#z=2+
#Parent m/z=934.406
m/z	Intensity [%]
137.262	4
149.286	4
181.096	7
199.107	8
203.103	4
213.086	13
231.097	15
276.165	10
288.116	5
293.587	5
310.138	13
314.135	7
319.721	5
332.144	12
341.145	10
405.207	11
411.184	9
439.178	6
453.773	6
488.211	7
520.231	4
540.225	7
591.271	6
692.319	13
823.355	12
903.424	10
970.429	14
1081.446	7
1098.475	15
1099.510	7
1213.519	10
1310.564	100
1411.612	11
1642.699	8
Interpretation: EPTETPDQFMTADETR
Conf.: 98%
Also possible: nothing close
PTMs: none | Elemental formula: C77H118N20O32S | Explained intensity: 83% | Cleavages seen: 11 of 15 | Protein's organism: Rattus norvegicus | Observed mass: 1866.797 Da | Stretches of unproven order: E1-E4, T15-R16
Ions assigned:
a2: 199.11
internal TE-CO: 203.10
internal PD: 213.09
internal TE: 231.10
y2: 276.17
internal TAD: 288.12
b3-H2O: 310.14
internal TPD: 314.14
internal TET: 332.14
internal PDQ: 341.15
y3: 405.21
b4-H2O: 439.18
internal PDQF: 488.21
y4: 520.23
b5-H2O: 540.23
y5: 591.27
y6: 692.32
y7: 823.36
y8: 970.43
y9-NH3: 1081.45
y9: 1098.48
y10: 1213.52
y11: 1310.56
y12: 1411.61

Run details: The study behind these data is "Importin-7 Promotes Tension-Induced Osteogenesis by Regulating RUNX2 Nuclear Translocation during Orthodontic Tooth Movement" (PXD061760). The origin of the sample is Rattus norvegicus. Sample conditions: material: bone marrow mesenchymal stem cells (lysate); pull-down: anti-IPO7 antibody; extract: immunoprecipitate. Digestion of the proteins employed trypsin. What were the spectra measured on? Q Exactive. The software merged each recognised isotope cluster into one peak at charge 1.